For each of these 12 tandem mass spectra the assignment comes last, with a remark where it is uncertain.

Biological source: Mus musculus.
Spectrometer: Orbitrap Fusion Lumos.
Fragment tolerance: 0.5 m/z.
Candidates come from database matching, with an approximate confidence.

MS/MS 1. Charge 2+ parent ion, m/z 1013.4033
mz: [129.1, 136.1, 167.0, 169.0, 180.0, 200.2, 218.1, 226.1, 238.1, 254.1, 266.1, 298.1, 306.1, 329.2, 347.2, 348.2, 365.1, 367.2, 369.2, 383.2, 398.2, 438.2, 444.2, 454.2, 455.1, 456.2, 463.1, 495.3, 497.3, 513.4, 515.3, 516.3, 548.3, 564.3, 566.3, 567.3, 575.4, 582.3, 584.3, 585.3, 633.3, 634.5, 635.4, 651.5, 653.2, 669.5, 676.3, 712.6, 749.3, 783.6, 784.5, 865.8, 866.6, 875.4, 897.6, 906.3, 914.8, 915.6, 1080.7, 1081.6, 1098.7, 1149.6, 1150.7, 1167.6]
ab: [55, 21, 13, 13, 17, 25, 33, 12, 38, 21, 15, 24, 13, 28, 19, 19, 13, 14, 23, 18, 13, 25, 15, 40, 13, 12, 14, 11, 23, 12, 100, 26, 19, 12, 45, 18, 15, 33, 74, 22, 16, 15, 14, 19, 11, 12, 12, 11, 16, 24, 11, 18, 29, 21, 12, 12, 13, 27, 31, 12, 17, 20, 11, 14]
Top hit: unknown

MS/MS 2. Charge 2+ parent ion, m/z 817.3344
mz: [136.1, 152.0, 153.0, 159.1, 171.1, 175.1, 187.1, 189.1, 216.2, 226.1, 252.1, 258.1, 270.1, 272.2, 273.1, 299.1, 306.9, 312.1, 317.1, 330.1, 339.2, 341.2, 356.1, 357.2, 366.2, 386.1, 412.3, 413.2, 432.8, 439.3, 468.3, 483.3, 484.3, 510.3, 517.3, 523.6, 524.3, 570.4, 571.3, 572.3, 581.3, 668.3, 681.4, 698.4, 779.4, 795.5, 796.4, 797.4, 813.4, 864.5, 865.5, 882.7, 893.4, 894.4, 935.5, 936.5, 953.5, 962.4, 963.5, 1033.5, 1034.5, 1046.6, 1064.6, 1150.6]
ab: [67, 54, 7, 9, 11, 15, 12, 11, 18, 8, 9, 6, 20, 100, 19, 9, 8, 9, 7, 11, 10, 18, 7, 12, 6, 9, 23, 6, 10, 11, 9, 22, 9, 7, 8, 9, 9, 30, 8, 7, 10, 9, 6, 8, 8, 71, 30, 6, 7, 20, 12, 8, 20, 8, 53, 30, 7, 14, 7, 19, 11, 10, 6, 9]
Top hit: VSTSQAS(+79.97)PQSAAS(+79.97)PR - more likely than not; or VSTS(+79.97)QASPQSAAS(+79.97)PR - less likely; or VST(+79.97)SQASPQSAAS(+79.97)PR - less likely
Too few site-determining ions to place the modification firmly.
Peak assignments (first sequence): 159.1 [a2]; 175.1 [y1]; 187.1 [b2]; 270.1 [b3-H2O]; 272.2 [y2]; 341.2 [y3-H3PO4]; 357.2 [b4-H2O]; 412.3 [y4-H3PO4]; 413.2 [y4-H3PO4 M+1]; 439.3 [y3]; 483.3 [y5-H3PO4]; 484.3 [y5-H3PO4 M+1]; 510.3 [y4]; 517.3 [y10-H3PO4 2+]; 570.4 [y6-H3PO4]; 571.3 [y6-H3PO4 M+1]; 581.3 [y5]; 668.3 [y6]; 698.4 [y7-H3PO4]; 779.4 [y7-NH3]; 795.5 [y8-H3PO4]; 893.4 [y8]; 894.4 [y8 M+1]; 962.4 [y9-H3PO4]; 963.5 [y9-H3PO4 M+1]; 1033.5 [y10-H3PO4]; 1034.5 [y10-H3PO4 M+1]

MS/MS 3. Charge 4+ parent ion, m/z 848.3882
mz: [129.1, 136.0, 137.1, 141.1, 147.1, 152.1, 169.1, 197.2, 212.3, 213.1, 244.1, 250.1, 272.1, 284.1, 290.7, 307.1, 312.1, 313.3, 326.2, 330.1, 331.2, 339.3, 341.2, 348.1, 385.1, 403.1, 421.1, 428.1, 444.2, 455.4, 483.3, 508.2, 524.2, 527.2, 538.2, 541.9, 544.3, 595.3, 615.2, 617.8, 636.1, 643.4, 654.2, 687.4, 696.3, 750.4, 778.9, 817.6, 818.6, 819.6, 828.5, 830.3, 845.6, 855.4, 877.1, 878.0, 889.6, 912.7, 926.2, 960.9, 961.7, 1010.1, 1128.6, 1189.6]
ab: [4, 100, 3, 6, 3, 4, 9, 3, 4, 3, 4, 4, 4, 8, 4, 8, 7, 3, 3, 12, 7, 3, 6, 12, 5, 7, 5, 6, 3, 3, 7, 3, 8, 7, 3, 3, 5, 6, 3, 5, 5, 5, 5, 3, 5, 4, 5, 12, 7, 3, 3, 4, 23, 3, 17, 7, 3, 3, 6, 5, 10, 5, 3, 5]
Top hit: not identified

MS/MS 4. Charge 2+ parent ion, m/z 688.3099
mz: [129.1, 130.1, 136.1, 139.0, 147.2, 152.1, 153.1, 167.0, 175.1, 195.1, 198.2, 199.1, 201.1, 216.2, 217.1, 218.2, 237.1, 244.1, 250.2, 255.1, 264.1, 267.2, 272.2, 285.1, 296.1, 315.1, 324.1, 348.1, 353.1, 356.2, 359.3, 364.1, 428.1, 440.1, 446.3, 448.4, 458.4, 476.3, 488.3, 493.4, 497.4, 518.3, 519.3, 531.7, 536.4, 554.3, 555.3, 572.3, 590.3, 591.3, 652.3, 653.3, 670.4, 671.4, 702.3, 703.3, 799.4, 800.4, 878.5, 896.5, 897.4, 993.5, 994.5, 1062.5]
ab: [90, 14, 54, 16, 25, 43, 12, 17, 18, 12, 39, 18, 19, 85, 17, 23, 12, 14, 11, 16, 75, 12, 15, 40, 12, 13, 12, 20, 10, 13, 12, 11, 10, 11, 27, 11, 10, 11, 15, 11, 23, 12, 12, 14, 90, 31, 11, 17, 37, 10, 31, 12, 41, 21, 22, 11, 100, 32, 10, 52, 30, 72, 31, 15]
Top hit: SKS(+79.97)PPPPEEEAK - almost certain
Peak assignments: 129.1 [y1-H2O]; 147.2 [y1]; 198.2 [b2-H2O]; 201.1 [y2-NH3]; 216.2 [b2]; 218.2 [y2]; 285.1 [b3-H3PO4]; 476.3 [y4]; 497.4 [y9 2+]; 702.3 [y6]; 703.3 [y6 M+1]; 799.4 [y7]; 800.4 [y7 M+1]; 896.5 [y8]; 897.4 [y8 M+1]; 993.5 [y9]; 994.5 [y9 M+1]; 1062.5 [y10-H3PO4]

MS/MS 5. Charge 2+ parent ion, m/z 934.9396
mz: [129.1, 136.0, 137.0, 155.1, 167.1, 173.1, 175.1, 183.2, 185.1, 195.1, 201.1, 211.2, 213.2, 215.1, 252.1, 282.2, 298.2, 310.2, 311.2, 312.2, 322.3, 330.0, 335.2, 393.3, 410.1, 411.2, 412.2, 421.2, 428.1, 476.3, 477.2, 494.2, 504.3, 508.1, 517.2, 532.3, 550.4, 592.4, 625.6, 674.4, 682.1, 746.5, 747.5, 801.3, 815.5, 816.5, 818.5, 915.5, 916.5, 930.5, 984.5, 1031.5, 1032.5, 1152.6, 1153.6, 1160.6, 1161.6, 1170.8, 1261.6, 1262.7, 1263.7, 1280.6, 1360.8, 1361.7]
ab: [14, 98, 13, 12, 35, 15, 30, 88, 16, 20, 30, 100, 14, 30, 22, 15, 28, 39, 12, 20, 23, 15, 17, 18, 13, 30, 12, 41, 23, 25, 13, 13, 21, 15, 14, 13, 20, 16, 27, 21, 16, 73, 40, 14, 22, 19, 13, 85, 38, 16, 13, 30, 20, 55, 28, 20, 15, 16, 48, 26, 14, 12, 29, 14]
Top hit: AEPLVTETDS(+79.97)PVEVFR - highly likely
Peak assignments: 173.1 [a2]; 175.1 [y1]; 183.2 [b2-H2O]; 201.1 [b2]; 298.2 [b3]; 322.3 [y2]; 393.3 [b4-H2O]; 411.2 [b4]; 421.2 [y3]; 532.3 [y4-H2O]; 550.4 [y4]; 746.5 [y6]; 747.5 [y6 M+1]; 815.5 [y7-H3PO4]; 930.5 [y8-H3PO4]; 1031.5 [y9-H3PO4]; 1032.5 [y9-H3PO4 M+1]; 1160.6 [y10-H3PO4]; 1161.6 [y10-H3PO4 M+1]; 1261.6 [y11-H3PO4]; 1262.7 [y11-H3PO4 M+1]; 1360.8 [y12-H3PO4]; 1361.7 [y12-H3PO4 M+1]

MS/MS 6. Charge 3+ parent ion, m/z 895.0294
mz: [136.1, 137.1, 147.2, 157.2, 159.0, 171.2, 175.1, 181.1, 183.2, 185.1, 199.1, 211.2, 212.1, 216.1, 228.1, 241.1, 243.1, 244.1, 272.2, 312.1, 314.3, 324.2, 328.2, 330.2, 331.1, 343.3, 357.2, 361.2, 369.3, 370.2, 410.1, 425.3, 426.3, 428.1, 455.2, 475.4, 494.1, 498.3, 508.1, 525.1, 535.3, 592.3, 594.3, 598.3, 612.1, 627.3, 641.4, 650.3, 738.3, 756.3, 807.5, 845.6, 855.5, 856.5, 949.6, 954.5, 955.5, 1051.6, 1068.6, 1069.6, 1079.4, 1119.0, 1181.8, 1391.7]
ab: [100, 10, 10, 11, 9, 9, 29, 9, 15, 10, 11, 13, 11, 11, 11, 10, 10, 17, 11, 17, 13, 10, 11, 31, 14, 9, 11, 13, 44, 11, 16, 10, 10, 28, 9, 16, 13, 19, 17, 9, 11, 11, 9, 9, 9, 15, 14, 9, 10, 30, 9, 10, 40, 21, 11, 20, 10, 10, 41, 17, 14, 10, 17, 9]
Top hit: SQDS(+79.97)NS(+79.97)GPDDEPLLNVVEEHWR - almost certain
Peak assignments: 157.2 [y1-H2O]; 159.0 [imm(W)]; 175.1 [y1]; 181.1 [y2 2+]; 199.1 [b2-NH3]; 216.1 [b2]; 361.2 [y2]; 498.3 [y3]; 612.1 [b5]; 627.3 [y4]; 738.3 [b7-H3PO4]; 756.3 [y5]; 855.5 [y6]; 856.5 [y6 M+1]; 954.5 [y7]; 955.5 [y7 M+1]; 1068.6 [y8]; 1069.6 [y8 M+1]; 1181.8 [y9]; 1391.7 [y11]

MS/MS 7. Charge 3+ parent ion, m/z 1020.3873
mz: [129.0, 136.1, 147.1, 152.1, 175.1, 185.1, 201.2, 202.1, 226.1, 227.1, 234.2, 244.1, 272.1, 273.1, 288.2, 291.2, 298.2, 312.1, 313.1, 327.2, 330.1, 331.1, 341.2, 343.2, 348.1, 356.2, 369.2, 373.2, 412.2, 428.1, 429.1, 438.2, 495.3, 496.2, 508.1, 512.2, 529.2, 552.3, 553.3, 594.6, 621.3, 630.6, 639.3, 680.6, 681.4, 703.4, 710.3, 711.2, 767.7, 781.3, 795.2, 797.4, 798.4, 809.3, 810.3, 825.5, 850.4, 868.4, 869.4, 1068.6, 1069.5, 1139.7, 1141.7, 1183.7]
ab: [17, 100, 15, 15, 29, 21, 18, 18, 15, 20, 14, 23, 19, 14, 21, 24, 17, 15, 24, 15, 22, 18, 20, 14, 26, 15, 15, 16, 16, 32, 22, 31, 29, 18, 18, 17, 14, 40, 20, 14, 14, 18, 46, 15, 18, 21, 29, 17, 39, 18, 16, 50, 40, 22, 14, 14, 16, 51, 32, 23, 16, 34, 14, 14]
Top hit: unassigned

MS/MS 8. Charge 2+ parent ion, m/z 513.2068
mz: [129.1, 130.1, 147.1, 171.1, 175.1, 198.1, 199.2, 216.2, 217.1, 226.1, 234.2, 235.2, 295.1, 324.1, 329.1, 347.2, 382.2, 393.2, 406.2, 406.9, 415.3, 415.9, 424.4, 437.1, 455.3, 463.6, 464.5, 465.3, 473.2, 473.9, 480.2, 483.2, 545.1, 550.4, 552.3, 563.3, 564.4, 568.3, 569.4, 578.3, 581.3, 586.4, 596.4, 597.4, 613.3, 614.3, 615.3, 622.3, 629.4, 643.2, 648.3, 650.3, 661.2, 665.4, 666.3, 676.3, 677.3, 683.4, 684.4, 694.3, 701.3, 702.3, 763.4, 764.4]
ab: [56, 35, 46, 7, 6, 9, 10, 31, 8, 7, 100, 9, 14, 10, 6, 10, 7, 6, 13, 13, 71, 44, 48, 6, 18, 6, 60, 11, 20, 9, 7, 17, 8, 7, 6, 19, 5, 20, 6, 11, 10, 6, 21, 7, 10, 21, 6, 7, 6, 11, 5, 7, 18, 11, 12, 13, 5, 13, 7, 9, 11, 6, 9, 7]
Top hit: RS(+79.97)S(+79.97)STISK - about even; or RS(+79.97)SS(+79.97)TISK - less likely; or RS(+79.97)SST(+79.97)ISK - less likely; or RSS(+79.97)S(+79.97)TISK - less likely
Too few site-determining ions to place the modification firmly.
Peak assignments (first sequence): 129.1 [a1]; 147.1 [y1]; 226.1 [b2-H3PO4]; 234.2 [y2]; 324.1 [b2]; 329.1 [y3-H2O]; 347.2 [y3]; 393.2 [b3-H3PO4]; 464.5 [prec-H3PO4 2+]; 473.2 [b3-H2O]; 480.2 [b4-H3PO4]; 581.3 [b5-H3PO4]; 661.2 [b5-H2O]; 694.3 [b6-H3PO4]

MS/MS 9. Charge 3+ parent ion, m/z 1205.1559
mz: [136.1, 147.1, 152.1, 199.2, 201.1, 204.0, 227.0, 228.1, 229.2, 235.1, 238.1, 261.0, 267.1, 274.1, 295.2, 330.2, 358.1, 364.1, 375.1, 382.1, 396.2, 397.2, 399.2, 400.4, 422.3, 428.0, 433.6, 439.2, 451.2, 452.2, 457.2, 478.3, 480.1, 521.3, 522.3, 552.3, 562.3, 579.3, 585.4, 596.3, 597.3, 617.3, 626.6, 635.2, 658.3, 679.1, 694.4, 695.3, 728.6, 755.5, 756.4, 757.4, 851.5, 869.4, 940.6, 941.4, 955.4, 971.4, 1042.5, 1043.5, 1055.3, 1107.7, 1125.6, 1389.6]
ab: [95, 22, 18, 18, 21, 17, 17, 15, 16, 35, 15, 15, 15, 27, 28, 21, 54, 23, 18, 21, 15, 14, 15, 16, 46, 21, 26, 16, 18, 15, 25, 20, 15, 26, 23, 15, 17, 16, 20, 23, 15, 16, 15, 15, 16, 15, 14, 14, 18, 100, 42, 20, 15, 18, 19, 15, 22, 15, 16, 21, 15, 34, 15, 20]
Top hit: unassigned

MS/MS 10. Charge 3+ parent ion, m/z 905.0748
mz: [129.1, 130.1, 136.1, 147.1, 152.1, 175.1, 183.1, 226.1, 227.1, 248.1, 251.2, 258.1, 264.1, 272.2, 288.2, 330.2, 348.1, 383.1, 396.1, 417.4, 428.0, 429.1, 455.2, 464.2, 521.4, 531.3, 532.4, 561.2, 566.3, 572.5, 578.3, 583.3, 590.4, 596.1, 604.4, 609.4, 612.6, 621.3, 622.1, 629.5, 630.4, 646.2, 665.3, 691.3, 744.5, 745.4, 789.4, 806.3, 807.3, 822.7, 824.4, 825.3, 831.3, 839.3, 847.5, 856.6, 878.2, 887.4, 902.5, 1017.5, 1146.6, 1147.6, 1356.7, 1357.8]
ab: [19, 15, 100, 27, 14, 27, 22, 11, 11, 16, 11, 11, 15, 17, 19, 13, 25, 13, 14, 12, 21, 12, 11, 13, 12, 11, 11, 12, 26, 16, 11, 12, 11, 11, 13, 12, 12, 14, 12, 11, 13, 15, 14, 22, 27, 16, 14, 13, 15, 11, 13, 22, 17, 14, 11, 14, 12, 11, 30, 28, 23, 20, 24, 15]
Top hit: ERSKT(+79.97)PPSNLS(+79.97)PIEDASPTEELR - more likely than not; or ERS(+79.97)KTPPSNLS(+79.97)PIEDASPTEELR - less likely; or ERSKTPPS(+79.97)NLS(+79.97)PIEDASPTEELR - less likely; or ERSKT(+79.97)PPS(+79.97)NLSPIEDASPTEELR - less likely
Too few site-determining ions to place the modification firmly.
Peak assignments (first sequence): 175.1 [y1]; 251.2 [b4 2+]; 258.1 [a2]; 288.2 [y2]; 417.4 [y3]; 665.3 [b5-NH3]; 744.5 [y6]; 745.4 [y6 M+1]; 831.3 [y7]; 902.5 [y8]; 1017.5 [y9]; 1146.6 [y10]; 1147.6 [y10 M+1]; 1356.7 [y12]; 1357.8 [y12 M+1]

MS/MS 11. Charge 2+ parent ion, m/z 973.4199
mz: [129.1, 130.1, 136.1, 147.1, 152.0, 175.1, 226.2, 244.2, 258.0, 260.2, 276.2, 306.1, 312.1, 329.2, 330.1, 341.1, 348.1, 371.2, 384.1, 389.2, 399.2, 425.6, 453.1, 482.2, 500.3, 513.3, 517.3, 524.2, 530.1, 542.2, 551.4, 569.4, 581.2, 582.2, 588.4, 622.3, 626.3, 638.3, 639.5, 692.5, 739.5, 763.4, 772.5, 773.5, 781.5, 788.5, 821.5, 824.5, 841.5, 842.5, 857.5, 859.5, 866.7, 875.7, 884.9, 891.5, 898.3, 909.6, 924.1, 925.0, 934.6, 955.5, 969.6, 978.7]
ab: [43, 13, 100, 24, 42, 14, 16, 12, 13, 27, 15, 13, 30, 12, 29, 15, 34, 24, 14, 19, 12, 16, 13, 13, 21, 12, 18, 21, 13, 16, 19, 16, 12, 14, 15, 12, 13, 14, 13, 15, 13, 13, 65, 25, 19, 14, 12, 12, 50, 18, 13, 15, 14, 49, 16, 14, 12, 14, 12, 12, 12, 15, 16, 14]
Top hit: LGTGGGGS(+79.97)PDKS(+79.97)PSAQELK - highly likely; or LGT(+79.97)GGGGSPDKS(+79.97)PSAQELK - less likely
Too few site-determining ions to place the modification firmly.
Peak assignments (first sequence): 129.1 [y1-H2O]; 147.1 [y1]; 244.2 [a3]; 260.2 [y2]; 329.2 [b4]; 371.2 [y3-H2O]; 389.2 [y3]; 482.2 [b7-H2O]; 500.3 [b7]; 517.3 [y4]; 569.4 [b8-H3PO4]; 588.4 [y5]; 772.5 [y7]; 773.5 [y7 M+1]; 841.5 [y8-H3PO4]; 842.5 [y8-H3PO4 M+1]; 969.6 [y9-H3PO4]

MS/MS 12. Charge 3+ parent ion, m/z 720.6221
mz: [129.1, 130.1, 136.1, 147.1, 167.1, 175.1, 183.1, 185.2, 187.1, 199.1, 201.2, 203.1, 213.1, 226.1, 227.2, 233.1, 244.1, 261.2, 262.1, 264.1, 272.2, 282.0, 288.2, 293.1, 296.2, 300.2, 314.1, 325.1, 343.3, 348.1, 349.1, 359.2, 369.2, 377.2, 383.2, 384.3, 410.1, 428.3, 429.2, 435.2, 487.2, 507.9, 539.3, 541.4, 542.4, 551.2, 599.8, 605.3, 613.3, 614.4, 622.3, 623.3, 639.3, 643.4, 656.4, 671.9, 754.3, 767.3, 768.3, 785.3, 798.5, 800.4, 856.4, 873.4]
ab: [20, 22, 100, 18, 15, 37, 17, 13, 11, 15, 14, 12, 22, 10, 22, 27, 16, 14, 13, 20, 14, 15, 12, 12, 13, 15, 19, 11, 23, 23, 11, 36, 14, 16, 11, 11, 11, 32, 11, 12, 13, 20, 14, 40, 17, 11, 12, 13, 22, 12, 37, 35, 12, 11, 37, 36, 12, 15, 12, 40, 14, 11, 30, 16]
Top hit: DSPYPESSPDMAEDLS(+79.97)PSR - almost certain
Peak assignments: 136.1 [imm(Y)]; 175.1 [y1]; 203.1 [b2]; 244.1 [y2-H2O]; 272.2 [a3]; 282.0 [b3-H2O]; 300.2 [b3]; 359.2 [y3]; 428.3 [y4-H3PO4]; 429.2 [y4-H3PO4 M+1]; 541.4 [y5-H3PO4]; 542.4 [y5-H3PO4 M+1]; 639.3 [y5]; 656.4 [y6-H3PO4]; 754.3 [y6]; 785.3 [y7-H3PO4]; 856.4 [y8-H3PO4]